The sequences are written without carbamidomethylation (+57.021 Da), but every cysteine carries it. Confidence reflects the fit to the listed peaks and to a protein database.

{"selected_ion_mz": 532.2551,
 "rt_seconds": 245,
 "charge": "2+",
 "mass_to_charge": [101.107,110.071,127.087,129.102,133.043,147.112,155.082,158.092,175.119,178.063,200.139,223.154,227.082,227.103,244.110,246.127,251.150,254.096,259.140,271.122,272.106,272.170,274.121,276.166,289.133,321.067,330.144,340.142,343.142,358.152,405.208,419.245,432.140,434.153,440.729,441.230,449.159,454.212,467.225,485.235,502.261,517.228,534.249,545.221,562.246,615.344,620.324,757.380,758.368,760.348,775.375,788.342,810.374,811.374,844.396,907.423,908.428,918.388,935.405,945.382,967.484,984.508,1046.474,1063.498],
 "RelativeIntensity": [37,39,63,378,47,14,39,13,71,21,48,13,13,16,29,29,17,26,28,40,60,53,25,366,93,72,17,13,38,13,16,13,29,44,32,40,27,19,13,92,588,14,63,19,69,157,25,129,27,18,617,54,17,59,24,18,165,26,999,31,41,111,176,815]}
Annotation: 175.119: y1; 276.166: y2; 405.208: y3; 502.261: y4; 615.344: y5; 775.375: y6; 935.405: y7; 289.133: b2; 449.159: b3; 562.246: b4; 788.342: b6; 158.092: y1-NH3; 259.140: y2-NH3; 485.235: y4-NH3; 271.122: b2-H2O; 272.106: b2-NH3; 432.140: b3-NH3; 545.221: b4-NH3; 101.107: a1; 534.249: a4; 760.348: a6; 1063.498: p; 227.103: int(PE); 246.127: int(CI-CO); 274.121: int(CI); 321.067: int(CC); 434.153: int(CCI); 441.230: int(IPET); 133.043: imm. C(cam)
What it could be:
1. KCCIPETR [firm, 99%]
Molecular formula: C42H74N14O14S2; Share of listed intensity explained: 72%; Bond coverage: 7 of 7; Observed mass: 1062.496 Da; Residues whose order the peaks leave open: none

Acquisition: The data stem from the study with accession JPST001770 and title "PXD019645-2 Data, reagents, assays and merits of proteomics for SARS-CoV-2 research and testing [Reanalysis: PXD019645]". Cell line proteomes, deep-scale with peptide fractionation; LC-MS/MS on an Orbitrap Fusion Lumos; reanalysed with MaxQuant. Digestion enzyme: trypsin. Instrument used: Orbitrap Fusion Lumos.